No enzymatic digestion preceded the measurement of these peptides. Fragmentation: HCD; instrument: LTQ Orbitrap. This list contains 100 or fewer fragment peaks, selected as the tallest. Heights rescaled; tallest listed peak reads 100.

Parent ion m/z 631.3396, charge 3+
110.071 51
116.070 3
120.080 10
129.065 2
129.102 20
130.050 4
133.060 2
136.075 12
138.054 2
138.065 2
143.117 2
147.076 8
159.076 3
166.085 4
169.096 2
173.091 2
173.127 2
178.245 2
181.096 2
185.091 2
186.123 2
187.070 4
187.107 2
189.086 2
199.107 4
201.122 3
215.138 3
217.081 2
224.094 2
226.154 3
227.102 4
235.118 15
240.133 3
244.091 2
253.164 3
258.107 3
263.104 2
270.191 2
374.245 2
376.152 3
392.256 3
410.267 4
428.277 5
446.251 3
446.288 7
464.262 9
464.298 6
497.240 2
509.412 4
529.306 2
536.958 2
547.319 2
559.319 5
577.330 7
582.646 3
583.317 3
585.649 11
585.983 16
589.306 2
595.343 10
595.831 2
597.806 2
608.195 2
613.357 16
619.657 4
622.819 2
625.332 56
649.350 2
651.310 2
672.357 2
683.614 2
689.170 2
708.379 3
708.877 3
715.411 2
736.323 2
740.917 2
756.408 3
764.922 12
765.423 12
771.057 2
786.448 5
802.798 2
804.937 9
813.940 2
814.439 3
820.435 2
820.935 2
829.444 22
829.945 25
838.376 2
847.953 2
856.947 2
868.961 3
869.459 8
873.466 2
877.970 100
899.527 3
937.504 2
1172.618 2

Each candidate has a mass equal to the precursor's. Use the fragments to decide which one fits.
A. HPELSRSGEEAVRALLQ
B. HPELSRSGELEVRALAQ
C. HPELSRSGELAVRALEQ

HPELSRSGELAVRALEQ, labeled C. Ion types: b and y; matched: 10 for A, 11 for B and 13 for C.

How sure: 0.99
Peak annotations: y1 at 147.08, y6 at 715.41, y7 at 786.45, y8 at 899.53, y11 at 1172.62, y13²⁺ at 708.38, y14²⁺ at 764.92, y15²⁺ at 829.44, y16²⁺ at 877.97, y16³⁺ at 585.65, b2 at 235.12, b9²⁺ at 497.24, b11²⁺ at 589.31, b16²⁺ at 873.47, y1-H2O at 129.07, y1-NH3 at 130.05, y2-H2O at 258.11, y14-NH3²⁺ at 756.41, y15-H2O²⁺ at 820.44, y15-NH3²⁺ at 820.94, y16-H2O²⁺ at 868.96, y16-NH3²⁺ at 869.46, precursor-H2O³⁺ at 625.33, internal-GE-CO at 159.08, internal-LS-CO at 173.13, internal-GE at 187.07, internal-PE-CO at 199.11, internal-LS at 201.12, internal-PE at 227.10, internal-PELSR at 583.32, H immonium at 110.07, y16³⁺ 13C at 585.98, y13²⁺ 13C at 708.88, y14²⁺ 13C at 765.42, y15²⁺ 13C at 829.95